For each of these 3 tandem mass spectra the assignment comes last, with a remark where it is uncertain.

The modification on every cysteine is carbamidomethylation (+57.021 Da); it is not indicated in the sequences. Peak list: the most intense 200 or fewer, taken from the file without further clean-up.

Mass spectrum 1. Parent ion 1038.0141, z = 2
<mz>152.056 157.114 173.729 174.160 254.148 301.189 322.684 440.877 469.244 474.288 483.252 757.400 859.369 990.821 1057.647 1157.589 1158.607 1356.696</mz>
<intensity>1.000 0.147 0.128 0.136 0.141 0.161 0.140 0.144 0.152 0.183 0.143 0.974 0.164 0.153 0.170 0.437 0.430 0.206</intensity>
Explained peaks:
| m/z | ion |
|---|---|
| 474.29 | y3+ |
| 757.40 | y6+ |
| 1157.59 | y10+ |
| 1356.70 | y12+ |
Peptide call: GTGIFGDAAQGTEIPADIWR (confidence 60%)

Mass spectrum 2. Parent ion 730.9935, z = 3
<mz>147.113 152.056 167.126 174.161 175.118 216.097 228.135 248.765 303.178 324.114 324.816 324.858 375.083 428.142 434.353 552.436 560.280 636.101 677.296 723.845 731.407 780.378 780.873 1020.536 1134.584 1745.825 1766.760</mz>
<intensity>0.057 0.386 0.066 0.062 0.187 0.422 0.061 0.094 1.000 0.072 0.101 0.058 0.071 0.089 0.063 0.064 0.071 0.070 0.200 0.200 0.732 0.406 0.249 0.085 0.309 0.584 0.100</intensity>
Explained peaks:
| m/z | ion |
|---|---|
| 175.12 | y1+ |
| 303.18 | y2+ |
| 677.30 | y5+ |
| 723.85 | y11++ |
| 780.38 | y12++ |
| 1745.83 | y14+ |
| 428.14 | b5-H2O+ |
| 780.87 | y12++ isotope |
Peptide call: EGSGDGELCRPWGICVDQR (confidence 90%)

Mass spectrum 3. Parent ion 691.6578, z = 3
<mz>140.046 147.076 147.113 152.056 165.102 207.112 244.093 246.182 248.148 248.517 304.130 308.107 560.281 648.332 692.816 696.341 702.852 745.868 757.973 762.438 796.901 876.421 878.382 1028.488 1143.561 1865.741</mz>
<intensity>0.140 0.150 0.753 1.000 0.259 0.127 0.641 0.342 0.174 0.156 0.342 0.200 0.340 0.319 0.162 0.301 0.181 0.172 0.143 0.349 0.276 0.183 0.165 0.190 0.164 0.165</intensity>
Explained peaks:
| m/z | ion |
|---|---|
| 147.11 | y1+ |
| 246.18 | y2+ |
| 762.44 | y8+ |
| 1143.56 | y11+ |
| 696.34 | y13++ |
| 745.87 | y14++ |
| 876.42 | y16++ |
| 304.13 | b3-H2O+ |
| 147.08 | a2+ |
Peptide call: SSFCTVTFDEHTSGVTAVK (confidence 90%)

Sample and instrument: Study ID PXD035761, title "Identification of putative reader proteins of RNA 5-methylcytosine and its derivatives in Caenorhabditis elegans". Organism(s): Caenorhabditis elegans. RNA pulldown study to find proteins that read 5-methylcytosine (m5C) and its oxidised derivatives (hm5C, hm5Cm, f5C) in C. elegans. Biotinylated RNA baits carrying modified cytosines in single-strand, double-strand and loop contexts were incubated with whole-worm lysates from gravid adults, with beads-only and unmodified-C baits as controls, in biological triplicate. Proteins were digested with trypsin. Tandem mass spectra were obtained on Q Exactive. Fragment peaks have been charge-reduced to 1+ wherever their charge could be determined.